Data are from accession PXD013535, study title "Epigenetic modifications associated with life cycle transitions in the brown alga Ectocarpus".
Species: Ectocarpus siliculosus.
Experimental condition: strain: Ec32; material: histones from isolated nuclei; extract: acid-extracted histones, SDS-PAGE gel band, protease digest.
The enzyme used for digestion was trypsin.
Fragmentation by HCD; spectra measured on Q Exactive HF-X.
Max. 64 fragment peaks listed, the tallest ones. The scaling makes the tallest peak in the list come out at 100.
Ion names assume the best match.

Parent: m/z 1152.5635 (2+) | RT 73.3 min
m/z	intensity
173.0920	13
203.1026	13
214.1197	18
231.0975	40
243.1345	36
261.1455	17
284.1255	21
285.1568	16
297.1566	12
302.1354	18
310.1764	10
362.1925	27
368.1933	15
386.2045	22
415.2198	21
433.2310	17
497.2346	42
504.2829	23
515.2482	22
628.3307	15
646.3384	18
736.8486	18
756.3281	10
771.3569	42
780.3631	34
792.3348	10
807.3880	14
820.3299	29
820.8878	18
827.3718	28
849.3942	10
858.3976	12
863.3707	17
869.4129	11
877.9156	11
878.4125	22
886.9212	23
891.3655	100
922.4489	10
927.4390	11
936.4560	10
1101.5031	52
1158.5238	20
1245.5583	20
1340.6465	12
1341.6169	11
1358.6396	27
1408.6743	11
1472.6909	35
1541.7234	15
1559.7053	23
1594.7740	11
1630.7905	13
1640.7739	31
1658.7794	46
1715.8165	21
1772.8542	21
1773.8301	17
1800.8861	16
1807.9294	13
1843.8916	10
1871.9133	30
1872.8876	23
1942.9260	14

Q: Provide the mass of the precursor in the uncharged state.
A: 2303.112 Da, from (m/z − 1.00728) × 2.

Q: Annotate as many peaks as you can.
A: y2 = 261.1455; y3 = 362.1925; y4 = 433.2310; y7 = 646.3384; b7 = 820.3299; b8 = 891.3655; b10 = 1101.5031; b11 = 1158.5238; b12 = 1245.5583; b13 = 1358.6396; b14 = 1472.6909; b14 2+ = 736.8486; b15 = 1559.7053; b15 2+ = 780.3631; b16 = 1658.7794; b17 = 1715.8165; b17 2+ = 858.3976; b18 = 1772.8542; b18 2+ = 886.9212; b19 = 1871.9133; b19 2+ = 936.4560; b20 = 1942.9260; y2-H2O = 243.1345; y4-H2O = 415.2198; y7-H2O = 628.3307; b7-CH4SO = 756.3281; b8-CH4SO = 827.3718; b13-H2O = 1340.6465; b15-H2O = 1541.7234; b15-H2O 2+ = 771.3569; b16-H2O = 1640.7739; b16-H2O 2+ = 820.8878; b17-H2O 2+ = 849.3942; b18-H2O 2+ = 877.9156; b18-NH3 2+ = 878.4125; b19-H2O 2+ = 927.4390; a7 = 792.3348; a8 = 863.3707; a16 = 1630.7905; a19 = 1843.8916; int AT = 173.0920; int TE-CO = 203.1026; int VGG = 214.1197; int TE = 231.0975; int ATE-H2O = 284.1255; int GGVA = 285.1568; int ATE = 302.1354

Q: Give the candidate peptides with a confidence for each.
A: AAEYM(ox)THAPLGSLNSVGGVATEI (near certain)

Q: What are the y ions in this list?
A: y2, y3, y4 and y7.